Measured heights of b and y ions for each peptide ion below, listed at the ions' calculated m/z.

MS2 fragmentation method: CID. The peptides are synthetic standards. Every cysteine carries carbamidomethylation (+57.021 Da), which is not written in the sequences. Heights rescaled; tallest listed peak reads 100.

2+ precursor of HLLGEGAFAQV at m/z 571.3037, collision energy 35
246.1448 11 y2
251.1503 2 b2
317.1819 10 y3
364.2343 4 b3
413.2163 22 b8++
421.2558 1 b4
448.7349 100 b9++
464.2504 15 y4
512.7642 91 b10++
550.2984 9 b5
592.3090 4 y6
607.3198 2 b6
678.3569 32 b7
778.3730 5 y8
825.4254 50 b8
896.4625 35 b9
1024.5210 7 b10

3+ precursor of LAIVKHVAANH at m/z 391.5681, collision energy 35
156.0768 3 y1
185.1284 12 b2
256.1348 4 y5++
298.2125 2 b3
324.6642 9 y6++
331.7210 3 b6++
341.1568 4 y3
381.2552 3 b7++
412.1939 9 y4
438.2459 14 y8++
494.7880 100 y9++
509.3138 3 b10++
511.2623 4 y5
530.3065 21 y10++
648.3212 7 y6
662.4348 1 b6

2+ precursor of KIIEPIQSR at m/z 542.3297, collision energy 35
175.1190 4 y1
242.1863 8 b2
242.6601 4 b4++
262.1510 2 y2
300.6768 3 y5++
355.2704 9 b3
390.2096 3 y3
455.2738 1 b8++
478.2822 4 y8++
484.3130 17 b4
503.2936 3 y4
581.3657 2 b5
600.3464 80 y5
694.4498 2 b6
729.3890 41 y6
822.5084 2 b7
842.4730 100 y7
909.5404 2 b8
955.5571 45 y8

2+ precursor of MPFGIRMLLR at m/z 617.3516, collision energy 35
175.1190 12 y1
229.1005 2 b2
288.2030 7 y2
376.1689 21 b3
401.2871 10 y3
417.2117 2 b7++
429.7708 15 y7++
433.1904 8 b4
473.7537 6 b8++
503.3050 17 y8++
530.2957 10 b9++
532.3276 33 y4
546.2745 5 b5
551.8313 49 y9++
688.4286 4 y5
702.3755 19 b6
801.5128 2 y6
833.4161 7 b7
858.5342 9 y7
946.5001 29 b8
1005.6026 5 y8
1059.5842 100 b9
1102.6554 4 y9

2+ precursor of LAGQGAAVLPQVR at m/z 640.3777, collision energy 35
185.1284 1 b2
242.1499 2 b3
356.2292 2 y6++
370.2085 7 b4
402.2459 1 y3
427.2299 3 b5
455.7771 2 y9++
498.2671 13 b6
499.2987 100 y4
519.8063 8 y10++
548.3171 16 y11++
569.3042 12 b7
583.8356 6 y12++
612.3828 87 y5
668.3726 25 b8
711.4512 45 y6
781.4567 51 b9
782.4883 57 y7
853.5254 12 y8
878.5094 2 b10
910.5469 29 y9
1006.5680 2 b11
1038.6055 3 y10
1095.6270 2 y11
1105.6365 5 b12

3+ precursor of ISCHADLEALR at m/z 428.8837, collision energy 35
175.1190 3 y1
201.1234 5 b2
288.2030 4 y2
301.1870 3 y5++
342.6421 7 b6++
359.2401 18 y3
394.2191 1 y7++
399.1842 3 b7++
462.7485 3 y8++
463.7055 9 b8++
488.2827 13 y4
498.2129 2 b4
499.2240 2 b9++
542.7639 26 y9++
586.2798 100 y10++
601.3668 5 y5
684.2770 6 b6
716.3937 2 y6
787.4308 2 y7
797.3610 2 b7